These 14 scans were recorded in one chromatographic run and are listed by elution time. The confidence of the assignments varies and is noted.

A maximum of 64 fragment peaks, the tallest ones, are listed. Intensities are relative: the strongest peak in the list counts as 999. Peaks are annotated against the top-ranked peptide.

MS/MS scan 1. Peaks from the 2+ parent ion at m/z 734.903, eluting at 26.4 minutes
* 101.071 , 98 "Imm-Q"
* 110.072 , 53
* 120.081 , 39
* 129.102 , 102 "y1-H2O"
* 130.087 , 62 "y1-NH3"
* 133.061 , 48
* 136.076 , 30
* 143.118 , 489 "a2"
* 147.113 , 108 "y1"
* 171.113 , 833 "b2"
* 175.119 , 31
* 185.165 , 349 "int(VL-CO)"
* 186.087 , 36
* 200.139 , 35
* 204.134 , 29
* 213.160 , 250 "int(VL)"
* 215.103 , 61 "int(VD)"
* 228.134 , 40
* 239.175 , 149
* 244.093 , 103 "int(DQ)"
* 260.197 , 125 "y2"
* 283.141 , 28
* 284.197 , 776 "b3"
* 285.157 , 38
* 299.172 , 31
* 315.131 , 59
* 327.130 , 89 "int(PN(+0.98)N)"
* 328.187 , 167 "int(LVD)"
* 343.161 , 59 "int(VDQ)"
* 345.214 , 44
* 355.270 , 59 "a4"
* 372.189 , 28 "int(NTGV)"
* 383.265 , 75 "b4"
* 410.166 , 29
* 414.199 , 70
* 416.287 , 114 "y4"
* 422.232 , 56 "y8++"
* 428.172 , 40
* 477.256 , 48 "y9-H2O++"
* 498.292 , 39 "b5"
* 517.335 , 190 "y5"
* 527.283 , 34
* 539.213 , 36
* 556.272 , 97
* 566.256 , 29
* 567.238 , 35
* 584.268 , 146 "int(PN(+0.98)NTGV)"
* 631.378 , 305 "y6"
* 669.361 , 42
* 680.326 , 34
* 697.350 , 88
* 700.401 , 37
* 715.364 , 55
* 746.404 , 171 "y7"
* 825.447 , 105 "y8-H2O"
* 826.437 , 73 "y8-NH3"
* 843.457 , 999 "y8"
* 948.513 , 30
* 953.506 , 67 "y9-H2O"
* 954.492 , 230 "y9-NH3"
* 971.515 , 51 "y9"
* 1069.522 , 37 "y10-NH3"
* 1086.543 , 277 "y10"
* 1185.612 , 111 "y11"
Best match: AVLVDQPN(+0.98)NTGVLK
Match probability: 90%
Close rivals: AVLVDQPNN(+0.98)TGVLK (5%)

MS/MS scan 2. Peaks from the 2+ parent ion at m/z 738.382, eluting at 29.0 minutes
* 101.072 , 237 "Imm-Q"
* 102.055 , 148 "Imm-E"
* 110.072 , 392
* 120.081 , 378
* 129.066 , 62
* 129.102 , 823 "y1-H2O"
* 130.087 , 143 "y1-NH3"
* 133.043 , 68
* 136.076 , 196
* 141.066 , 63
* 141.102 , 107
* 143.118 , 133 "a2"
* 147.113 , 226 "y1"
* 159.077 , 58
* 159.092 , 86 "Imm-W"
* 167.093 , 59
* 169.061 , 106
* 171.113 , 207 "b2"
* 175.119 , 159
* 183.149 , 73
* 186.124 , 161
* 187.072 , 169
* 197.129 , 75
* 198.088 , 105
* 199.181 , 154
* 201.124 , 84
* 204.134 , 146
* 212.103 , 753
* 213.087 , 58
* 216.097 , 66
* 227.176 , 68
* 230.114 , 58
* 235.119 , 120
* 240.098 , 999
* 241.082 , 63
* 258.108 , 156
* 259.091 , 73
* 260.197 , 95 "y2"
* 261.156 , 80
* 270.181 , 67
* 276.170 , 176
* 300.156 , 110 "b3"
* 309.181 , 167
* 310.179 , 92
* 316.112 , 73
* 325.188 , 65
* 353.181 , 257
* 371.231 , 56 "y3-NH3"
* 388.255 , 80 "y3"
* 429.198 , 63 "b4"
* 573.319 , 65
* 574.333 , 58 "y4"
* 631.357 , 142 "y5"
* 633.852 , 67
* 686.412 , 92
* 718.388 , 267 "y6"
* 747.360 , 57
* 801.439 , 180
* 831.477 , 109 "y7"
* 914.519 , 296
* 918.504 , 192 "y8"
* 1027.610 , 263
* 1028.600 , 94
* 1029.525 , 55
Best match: IGEEQSISGWQLK picked at isotope +1
Match probability: 99%
Close rivals: -

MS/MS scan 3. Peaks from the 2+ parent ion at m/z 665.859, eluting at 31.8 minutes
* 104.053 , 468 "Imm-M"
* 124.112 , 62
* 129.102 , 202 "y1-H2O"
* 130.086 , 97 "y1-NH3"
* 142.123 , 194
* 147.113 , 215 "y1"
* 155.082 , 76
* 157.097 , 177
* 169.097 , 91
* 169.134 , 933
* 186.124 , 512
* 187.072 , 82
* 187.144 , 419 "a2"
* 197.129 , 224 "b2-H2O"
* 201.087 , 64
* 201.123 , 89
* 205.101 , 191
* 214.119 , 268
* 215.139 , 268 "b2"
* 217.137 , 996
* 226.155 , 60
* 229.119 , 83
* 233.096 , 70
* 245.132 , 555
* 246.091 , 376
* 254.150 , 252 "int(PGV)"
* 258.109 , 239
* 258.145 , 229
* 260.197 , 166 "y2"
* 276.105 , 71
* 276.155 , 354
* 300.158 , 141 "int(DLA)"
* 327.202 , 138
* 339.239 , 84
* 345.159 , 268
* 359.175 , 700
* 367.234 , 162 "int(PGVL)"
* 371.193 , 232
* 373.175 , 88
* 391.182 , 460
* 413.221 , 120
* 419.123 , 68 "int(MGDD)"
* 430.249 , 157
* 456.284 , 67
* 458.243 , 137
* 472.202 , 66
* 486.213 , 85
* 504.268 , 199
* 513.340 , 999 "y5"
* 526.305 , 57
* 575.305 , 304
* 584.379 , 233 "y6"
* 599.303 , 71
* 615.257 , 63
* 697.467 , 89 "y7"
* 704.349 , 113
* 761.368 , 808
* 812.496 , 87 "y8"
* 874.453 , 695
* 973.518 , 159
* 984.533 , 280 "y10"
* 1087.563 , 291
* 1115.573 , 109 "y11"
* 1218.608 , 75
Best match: ITMGDDLAPGVLK picked at isotope +1
Match probability: 99%
Close rivals: -

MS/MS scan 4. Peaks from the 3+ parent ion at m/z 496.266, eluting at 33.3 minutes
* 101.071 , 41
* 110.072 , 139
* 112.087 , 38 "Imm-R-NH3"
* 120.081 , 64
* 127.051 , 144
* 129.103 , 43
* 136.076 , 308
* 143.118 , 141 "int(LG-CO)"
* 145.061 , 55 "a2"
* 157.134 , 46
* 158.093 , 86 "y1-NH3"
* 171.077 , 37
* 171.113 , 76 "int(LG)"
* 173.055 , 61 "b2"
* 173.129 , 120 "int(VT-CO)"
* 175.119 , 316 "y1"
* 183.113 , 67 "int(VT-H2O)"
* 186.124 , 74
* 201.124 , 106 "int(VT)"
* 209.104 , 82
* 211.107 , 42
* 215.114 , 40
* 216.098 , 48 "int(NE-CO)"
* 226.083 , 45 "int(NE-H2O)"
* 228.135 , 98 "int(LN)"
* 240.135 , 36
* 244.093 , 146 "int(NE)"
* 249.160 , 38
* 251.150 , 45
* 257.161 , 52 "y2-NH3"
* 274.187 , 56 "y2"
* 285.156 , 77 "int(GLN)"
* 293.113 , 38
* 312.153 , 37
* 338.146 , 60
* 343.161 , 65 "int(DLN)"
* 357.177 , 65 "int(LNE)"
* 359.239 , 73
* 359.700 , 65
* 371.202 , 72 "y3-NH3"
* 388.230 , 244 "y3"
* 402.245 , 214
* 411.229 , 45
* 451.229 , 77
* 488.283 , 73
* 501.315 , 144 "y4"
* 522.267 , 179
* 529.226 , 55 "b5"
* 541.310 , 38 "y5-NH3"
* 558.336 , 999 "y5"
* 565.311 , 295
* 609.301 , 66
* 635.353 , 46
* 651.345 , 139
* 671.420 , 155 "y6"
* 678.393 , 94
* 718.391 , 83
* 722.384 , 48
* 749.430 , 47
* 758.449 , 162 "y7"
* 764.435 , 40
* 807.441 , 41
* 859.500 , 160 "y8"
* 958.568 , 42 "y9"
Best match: GDLNEVTSLGLNVR
Match probability: 99%
Close rivals: -

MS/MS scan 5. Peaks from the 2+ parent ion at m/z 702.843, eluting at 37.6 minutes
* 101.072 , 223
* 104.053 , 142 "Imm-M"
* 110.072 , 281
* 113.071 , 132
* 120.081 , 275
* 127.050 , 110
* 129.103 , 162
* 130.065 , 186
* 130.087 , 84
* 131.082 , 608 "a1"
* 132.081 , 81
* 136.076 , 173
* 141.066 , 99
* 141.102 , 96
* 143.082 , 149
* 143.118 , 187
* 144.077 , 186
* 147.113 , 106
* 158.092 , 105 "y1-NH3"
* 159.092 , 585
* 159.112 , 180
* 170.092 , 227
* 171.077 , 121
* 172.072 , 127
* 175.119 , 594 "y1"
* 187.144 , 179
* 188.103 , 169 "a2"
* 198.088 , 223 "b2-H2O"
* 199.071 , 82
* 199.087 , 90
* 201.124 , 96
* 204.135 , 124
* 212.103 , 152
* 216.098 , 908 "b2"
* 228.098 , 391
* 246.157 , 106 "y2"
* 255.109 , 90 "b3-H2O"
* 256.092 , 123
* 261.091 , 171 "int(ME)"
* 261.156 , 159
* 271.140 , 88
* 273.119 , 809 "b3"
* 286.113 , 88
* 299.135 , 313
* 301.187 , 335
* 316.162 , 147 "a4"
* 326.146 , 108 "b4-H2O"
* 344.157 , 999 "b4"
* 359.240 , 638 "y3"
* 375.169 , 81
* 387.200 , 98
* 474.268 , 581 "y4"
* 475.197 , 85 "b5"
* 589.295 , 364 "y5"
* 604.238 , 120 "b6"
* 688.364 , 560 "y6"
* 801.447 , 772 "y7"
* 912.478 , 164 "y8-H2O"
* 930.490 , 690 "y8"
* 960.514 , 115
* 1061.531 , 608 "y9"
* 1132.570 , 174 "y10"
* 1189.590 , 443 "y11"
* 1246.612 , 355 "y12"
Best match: (+57.02)-TGGAMELVDDLAR
Match probability: 85%
Close rivals: -

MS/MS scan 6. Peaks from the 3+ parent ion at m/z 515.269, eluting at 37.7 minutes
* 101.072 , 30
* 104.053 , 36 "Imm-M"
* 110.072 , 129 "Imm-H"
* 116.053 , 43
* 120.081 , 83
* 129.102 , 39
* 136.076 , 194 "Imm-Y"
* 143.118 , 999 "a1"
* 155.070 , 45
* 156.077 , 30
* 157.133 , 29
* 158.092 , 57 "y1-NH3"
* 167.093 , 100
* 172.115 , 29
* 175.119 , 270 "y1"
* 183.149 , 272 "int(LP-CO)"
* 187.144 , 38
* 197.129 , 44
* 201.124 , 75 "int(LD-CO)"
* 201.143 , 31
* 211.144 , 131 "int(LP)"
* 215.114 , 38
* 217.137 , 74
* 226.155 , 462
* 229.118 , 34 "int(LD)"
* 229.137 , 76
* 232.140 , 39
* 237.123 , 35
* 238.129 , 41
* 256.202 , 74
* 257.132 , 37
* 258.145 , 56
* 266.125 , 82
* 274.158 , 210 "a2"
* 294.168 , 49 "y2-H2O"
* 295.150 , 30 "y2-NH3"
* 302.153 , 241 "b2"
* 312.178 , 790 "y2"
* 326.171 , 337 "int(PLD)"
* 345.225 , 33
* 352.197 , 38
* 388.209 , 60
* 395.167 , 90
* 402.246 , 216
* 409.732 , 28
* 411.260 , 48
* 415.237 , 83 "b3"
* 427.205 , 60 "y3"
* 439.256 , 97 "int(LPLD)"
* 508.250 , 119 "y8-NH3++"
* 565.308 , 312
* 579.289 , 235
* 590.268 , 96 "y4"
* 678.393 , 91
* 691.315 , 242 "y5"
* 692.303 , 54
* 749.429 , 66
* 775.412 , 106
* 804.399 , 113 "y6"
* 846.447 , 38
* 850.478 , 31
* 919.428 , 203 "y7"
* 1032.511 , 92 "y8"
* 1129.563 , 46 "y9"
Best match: (+57.02)-LMLPLDITYDHR
Match probability: 65%
Close rivals: LM(+57.02)LPLDITYDHR (5%)

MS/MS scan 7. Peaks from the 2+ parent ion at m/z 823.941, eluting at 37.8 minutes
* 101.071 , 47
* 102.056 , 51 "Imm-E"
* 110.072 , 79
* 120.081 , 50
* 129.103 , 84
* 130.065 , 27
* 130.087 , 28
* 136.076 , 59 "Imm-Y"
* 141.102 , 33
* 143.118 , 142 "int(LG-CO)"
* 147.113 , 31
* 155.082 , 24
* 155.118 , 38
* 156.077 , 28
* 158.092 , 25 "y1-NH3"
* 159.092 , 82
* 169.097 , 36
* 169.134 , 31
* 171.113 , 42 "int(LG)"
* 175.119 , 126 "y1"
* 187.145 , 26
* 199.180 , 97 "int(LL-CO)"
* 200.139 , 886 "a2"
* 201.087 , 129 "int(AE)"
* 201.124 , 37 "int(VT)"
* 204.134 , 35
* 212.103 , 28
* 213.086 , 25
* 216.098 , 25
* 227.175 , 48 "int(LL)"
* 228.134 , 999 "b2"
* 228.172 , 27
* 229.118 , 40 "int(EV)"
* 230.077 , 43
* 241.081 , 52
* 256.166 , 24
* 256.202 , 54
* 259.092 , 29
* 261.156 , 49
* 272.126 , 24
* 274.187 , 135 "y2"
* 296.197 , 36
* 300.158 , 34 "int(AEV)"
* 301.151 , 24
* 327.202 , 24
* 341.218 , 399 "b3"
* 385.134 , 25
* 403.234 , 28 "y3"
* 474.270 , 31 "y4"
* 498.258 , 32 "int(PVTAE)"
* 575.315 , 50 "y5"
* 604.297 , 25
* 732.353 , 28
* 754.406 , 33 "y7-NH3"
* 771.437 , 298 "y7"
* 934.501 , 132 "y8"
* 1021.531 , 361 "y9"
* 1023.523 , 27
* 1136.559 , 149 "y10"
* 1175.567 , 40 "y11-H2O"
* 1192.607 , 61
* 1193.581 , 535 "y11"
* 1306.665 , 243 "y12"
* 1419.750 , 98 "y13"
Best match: (+57.02)-GLLLGDSYPVTAEVR
Match probability: 70%
Close rivals: -

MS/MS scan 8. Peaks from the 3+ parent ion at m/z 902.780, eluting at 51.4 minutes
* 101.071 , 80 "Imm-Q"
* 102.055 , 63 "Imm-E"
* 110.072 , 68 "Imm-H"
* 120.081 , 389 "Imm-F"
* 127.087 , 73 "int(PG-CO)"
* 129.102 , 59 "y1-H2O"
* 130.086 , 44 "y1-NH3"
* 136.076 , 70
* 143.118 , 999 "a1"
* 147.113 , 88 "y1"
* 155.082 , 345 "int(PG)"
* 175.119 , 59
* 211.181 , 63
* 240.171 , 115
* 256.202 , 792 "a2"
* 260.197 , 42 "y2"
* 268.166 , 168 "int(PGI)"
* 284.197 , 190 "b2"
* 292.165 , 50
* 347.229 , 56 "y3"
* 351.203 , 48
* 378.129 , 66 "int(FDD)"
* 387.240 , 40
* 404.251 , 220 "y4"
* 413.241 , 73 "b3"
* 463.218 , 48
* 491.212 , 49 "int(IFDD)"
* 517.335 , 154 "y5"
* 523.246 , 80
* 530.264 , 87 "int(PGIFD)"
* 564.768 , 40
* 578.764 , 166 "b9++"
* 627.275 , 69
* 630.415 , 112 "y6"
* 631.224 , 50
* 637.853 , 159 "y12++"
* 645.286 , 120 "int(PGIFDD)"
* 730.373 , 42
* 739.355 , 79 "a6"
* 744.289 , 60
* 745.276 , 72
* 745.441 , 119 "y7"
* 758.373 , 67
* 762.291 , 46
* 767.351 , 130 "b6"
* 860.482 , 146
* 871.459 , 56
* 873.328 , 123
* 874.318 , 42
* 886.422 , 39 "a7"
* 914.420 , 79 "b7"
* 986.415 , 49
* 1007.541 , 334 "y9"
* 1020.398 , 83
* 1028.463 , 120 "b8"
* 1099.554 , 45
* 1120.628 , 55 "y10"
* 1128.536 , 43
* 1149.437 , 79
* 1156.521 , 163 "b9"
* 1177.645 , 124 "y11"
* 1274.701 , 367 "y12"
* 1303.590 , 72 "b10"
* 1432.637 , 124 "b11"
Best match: (+57.02)-LLEC(+57.02)GHFNQFEPGIFDDIIGSIK
Match probability: 70%
Close rivals: -

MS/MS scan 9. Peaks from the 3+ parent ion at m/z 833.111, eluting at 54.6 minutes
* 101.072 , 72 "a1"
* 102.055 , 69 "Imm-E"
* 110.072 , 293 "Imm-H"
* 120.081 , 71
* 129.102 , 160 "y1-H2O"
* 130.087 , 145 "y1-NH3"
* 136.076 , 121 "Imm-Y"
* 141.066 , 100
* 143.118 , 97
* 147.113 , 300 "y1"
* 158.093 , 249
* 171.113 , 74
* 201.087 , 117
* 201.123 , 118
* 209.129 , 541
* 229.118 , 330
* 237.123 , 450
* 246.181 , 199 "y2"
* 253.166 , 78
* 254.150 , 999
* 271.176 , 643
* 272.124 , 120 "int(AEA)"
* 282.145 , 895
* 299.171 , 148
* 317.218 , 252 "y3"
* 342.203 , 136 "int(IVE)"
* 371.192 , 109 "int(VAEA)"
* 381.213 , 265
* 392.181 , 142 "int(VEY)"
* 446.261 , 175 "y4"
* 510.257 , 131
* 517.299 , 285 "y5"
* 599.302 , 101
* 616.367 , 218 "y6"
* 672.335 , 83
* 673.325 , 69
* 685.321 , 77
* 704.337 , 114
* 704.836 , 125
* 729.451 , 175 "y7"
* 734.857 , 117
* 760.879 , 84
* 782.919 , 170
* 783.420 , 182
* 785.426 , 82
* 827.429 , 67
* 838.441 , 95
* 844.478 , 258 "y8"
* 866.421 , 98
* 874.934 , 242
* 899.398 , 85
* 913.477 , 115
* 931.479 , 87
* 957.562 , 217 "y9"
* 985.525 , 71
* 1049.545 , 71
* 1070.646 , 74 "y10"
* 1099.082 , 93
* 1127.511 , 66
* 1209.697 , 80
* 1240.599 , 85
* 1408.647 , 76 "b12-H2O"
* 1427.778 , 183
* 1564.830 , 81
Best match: QIVEYIQHDGNELLDIVAEAVK picked at isotope +1
Match probability: 85%
Close rivals: -

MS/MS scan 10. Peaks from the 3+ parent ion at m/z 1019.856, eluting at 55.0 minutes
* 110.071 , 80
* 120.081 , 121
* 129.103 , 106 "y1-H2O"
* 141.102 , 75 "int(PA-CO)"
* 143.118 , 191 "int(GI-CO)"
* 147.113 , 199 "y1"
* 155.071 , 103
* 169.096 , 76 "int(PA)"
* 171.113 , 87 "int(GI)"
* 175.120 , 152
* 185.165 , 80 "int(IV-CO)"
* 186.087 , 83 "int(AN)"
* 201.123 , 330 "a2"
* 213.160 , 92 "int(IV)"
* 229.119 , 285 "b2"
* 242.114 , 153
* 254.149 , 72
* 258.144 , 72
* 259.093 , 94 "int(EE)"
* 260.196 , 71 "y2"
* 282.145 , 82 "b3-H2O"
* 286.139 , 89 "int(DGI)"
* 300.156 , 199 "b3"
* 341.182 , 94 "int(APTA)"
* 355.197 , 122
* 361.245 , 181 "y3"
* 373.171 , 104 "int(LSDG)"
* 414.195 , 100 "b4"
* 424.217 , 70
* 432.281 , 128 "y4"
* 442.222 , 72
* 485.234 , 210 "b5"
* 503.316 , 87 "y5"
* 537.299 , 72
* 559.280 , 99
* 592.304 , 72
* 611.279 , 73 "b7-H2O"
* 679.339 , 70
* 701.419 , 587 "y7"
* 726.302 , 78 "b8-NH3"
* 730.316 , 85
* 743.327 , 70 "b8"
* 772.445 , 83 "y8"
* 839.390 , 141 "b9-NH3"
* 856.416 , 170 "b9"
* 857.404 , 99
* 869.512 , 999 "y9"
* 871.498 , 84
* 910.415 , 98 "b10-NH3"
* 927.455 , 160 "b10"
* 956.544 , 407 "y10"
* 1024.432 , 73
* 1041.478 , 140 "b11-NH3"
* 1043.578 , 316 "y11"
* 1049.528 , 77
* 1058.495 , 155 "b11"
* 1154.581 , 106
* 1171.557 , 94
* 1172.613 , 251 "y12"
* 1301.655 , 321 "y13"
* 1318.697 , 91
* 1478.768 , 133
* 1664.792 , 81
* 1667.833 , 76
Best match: DLANASGNIAMIVLSDGIEESSPAPTAATLK picked at isotope +1
Match probability: 99%
Close rivals: -

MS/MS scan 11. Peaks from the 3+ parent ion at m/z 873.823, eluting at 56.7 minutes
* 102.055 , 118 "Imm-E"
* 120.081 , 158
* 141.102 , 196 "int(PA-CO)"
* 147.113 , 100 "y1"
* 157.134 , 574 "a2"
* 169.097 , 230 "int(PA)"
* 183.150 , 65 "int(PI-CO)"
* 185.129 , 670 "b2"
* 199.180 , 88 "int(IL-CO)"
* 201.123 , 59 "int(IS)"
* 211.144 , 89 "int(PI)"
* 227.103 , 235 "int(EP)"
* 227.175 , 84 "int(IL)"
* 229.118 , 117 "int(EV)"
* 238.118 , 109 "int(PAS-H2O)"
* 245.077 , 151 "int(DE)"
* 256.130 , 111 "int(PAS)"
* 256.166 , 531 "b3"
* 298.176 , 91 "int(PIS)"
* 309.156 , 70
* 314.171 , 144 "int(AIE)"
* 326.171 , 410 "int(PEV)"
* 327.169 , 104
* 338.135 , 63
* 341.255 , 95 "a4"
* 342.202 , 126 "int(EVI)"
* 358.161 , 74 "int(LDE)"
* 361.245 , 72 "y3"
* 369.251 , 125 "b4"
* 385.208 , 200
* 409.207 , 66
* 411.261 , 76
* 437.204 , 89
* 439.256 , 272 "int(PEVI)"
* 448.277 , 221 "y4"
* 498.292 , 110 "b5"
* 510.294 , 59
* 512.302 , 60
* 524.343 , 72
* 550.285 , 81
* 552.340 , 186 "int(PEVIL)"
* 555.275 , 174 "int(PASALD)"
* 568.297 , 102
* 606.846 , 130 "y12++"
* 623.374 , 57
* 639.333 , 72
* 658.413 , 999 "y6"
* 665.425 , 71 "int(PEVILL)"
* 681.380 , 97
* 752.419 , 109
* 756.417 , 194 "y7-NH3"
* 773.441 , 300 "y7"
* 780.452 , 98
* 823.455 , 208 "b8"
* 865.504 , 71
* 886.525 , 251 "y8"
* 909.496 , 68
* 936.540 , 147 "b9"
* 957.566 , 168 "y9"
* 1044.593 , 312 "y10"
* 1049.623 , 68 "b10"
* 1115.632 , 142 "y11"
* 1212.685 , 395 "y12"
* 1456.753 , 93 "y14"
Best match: AIAIEPEVILLDEPASALDPISTLK picked at isotope +1
Match probability: 99%
Close rivals: -

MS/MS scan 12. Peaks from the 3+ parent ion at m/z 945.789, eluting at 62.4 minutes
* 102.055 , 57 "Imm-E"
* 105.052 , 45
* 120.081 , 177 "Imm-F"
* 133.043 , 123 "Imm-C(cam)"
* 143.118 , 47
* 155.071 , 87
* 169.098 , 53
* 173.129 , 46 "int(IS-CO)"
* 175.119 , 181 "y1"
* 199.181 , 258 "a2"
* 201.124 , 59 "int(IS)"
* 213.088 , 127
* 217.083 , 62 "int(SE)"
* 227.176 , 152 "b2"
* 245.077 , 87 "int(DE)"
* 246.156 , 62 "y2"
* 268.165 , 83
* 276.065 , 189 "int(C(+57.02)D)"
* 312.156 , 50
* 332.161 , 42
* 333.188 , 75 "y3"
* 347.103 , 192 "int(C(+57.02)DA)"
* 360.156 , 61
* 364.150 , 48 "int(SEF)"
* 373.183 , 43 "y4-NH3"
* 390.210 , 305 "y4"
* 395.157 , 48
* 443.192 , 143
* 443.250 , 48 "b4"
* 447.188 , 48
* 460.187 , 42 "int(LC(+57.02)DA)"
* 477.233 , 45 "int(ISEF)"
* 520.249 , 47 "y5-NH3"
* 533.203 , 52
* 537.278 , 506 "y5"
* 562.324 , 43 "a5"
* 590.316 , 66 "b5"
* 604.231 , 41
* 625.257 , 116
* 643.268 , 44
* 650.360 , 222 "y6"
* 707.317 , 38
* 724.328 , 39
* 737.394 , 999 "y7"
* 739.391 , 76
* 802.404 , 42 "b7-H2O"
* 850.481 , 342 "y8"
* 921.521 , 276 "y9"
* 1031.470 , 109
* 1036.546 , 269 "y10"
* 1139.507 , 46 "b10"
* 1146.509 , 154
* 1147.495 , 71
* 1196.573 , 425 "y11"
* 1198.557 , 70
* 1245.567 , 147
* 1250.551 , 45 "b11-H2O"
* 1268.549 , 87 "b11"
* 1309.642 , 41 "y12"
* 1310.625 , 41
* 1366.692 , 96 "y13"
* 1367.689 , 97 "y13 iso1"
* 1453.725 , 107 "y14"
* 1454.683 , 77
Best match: IISEFTEGFDELSGLC(+57.02)DAISIFGSAR picked at isotope +1
Match probability: 99%
Close rivals: -

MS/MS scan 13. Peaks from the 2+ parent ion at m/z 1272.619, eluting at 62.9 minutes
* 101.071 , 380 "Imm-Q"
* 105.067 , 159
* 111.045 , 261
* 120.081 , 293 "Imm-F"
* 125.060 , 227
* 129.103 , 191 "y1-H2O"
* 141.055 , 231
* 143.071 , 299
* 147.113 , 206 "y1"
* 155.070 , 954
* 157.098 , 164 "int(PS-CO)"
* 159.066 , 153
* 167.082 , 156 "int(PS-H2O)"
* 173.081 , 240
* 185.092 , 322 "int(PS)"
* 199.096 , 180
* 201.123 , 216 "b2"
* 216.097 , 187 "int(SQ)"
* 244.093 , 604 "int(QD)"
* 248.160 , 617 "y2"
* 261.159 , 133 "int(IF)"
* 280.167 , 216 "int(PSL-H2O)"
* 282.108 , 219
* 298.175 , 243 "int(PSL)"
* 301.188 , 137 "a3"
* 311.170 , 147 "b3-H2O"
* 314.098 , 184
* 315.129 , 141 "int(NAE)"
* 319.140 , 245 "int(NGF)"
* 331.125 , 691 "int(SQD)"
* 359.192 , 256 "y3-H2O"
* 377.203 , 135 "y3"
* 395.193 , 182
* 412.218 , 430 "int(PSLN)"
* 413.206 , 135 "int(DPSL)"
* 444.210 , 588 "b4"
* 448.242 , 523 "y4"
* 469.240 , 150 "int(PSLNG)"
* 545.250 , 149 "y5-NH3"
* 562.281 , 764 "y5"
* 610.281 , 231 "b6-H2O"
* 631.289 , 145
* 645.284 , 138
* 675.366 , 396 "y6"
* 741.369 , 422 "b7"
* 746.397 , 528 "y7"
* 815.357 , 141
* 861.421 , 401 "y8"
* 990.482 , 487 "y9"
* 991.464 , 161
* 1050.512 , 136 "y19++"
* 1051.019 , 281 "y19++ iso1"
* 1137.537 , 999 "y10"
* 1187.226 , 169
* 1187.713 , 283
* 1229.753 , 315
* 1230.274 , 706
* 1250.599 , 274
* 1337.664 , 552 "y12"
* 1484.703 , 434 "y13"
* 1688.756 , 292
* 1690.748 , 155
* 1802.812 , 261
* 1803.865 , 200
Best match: ISQDPSLNGFFSIFEDALNAETK picked at isotope +1
Match probability: 95%
Close rivals: -

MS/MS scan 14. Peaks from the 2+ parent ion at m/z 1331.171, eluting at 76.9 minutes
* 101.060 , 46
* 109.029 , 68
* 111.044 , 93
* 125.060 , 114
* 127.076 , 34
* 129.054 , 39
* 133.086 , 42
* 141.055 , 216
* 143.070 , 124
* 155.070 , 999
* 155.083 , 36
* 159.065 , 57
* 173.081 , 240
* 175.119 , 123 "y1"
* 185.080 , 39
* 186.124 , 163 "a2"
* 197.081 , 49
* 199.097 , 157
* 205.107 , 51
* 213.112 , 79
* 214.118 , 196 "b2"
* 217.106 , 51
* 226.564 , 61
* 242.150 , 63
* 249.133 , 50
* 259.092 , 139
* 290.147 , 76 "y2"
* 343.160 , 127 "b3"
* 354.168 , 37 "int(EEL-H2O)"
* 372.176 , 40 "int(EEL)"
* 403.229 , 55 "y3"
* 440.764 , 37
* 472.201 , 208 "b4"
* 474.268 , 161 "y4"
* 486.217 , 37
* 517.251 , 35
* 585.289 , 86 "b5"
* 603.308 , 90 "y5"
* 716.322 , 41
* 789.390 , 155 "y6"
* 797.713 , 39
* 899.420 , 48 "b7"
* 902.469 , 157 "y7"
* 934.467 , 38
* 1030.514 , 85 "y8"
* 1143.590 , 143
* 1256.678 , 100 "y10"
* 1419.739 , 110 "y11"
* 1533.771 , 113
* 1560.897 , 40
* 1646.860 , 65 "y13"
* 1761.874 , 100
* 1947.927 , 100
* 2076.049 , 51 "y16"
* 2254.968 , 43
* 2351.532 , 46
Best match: NVEELQWDLNYLLQLWEAIDR picked at isotope +1
Match probability: 99%
Close rivals: -

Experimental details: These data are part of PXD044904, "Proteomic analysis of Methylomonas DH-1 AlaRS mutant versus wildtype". Sampled organism(s): Methylomonas sp. The study asks why a single-point mutation (L219M) in alanyl-tRNA synthetase raises lactate tolerance in the methanotroph Methylomonas sp. DH-1. Whole-cell proteomes of strains carrying wild-type AlaRS or AlaRS L219M were compared under normal growth and lactate stress. Sample conditions: strain: DH-1; material: cells; medium: nitrate mineral salts medium with 20% methane. Enzyme used for proteolysis: trypsin. Mass spectrometer Q Exactive Plus, fragmentation HCD.